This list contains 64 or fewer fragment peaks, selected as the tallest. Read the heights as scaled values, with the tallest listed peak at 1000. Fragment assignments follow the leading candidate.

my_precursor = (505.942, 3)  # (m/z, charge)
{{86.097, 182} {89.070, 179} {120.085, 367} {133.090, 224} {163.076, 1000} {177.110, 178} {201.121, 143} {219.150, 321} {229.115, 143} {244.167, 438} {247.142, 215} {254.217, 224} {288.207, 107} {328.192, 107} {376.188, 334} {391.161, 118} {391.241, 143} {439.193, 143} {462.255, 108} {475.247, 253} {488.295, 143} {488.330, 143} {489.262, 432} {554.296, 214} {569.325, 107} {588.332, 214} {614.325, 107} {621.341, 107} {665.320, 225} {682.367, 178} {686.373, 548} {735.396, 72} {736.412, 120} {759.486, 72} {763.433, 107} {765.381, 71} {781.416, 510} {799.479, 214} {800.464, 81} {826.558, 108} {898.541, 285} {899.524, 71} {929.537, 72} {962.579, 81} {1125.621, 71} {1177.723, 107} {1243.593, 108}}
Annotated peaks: y2 = 244.167; y3 = 391.241; y4 = 554.296; y5 = 682.367; y6 = 781.416; b2 = 247.142; b4 = 475.247; b5 = 588.332; b6 = 735.396; y5-NH3 = 665.320; a2 = 219.150; internal QYF = 439.193; internal FLDL = 489.262; immonium L/I = 86.097
Putative peptide: VFLDLFVQYFPK
Match confidence: confident, 99%
Formula: C78H110N14O17; Explained intensity: 37%; Bonds covered: 8 of 11; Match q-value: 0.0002; Neutral mass: 1514.804 Da; Order not fixed by the main ion series: V1-F2, L3-D4, P11-K12

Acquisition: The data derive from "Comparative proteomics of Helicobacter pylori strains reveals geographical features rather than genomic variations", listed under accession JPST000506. Recorded for this sample: organism: Helicobacter pylori. Cleaved with trypsin.